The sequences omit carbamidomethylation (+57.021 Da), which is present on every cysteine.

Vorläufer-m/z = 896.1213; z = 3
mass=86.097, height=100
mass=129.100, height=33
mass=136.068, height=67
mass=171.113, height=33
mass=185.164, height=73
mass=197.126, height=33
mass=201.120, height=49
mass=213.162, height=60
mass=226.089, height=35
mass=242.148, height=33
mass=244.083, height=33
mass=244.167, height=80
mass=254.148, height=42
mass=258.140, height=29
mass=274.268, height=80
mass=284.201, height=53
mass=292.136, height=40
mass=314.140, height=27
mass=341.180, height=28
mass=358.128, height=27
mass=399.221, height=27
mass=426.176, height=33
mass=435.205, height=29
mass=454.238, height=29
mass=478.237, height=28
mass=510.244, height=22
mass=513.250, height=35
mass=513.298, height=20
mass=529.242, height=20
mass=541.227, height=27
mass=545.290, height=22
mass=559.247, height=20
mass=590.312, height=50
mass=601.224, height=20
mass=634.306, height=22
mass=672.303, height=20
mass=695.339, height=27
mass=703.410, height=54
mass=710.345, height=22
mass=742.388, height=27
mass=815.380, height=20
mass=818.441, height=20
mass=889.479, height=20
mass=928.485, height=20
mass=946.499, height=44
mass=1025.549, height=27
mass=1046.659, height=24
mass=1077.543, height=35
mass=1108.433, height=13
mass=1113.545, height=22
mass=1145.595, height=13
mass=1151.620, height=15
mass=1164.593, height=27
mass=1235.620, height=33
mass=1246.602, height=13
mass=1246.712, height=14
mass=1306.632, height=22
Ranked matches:
- VIAIDVNDGQLELAASMGADLTINSR: 90%
Mods: none | Chemical formula: C113H192N32O41S | Theoretical neutral mass: 2685.3643 Da | Matched intensity: 31% | Backbone bonds with an ion: 11 of 25 | Neutral mass: 2685.342 Da | Residues whose order the peaks leave open: V1-I2, I4-Q10, L11-L13, L21-R26
Matched peaks:
  86.10 Imm-L/I
  185.16 a2
  213.16 b2
  284.20 b3
  703.41 y6
  818.44 y7
  889.48 y8
  928.49 y9-H2O
  946.50 y9
  1025.55 b10
  1077.54 y10
  1164.59 y11
  1235.62 y12
  1306.63 y13

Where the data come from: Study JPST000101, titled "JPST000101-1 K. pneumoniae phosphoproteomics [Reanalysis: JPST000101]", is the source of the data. The sample derives from Klebsiella pneumoniae. Conditions of this sample: extract: phosphopeptide enrichment. The digesting enzyme was trypsin. The instrument was TripleTOF 5600.